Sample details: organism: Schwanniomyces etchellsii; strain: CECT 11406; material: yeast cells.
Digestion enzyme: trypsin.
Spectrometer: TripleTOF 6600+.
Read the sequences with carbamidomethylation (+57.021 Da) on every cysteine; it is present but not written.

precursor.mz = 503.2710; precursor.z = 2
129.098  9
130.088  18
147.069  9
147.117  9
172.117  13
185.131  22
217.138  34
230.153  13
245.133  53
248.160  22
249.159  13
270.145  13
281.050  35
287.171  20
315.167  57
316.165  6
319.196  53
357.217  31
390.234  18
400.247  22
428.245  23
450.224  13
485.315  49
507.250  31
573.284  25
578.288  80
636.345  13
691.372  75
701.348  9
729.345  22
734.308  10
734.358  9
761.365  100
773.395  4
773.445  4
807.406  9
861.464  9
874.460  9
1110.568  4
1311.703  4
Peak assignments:
a4+ 287.171
b4+ 315.167
b5+ 428.245
y4+ 450.224
y5+ 507.250
y6+ 578.288
y7+ 691.372
y9+ 861.464
Peptide call: GSGLIAGSTSR [0.99]
Chemical formula: C40H72N14O16
Calculated mass: 1004.5251 Da
Precursor error: +2.4 ppm
Share of listed intensity explained: 32%
Order not fixed by the main ion series: G1-S2, G3-L4, S8-R11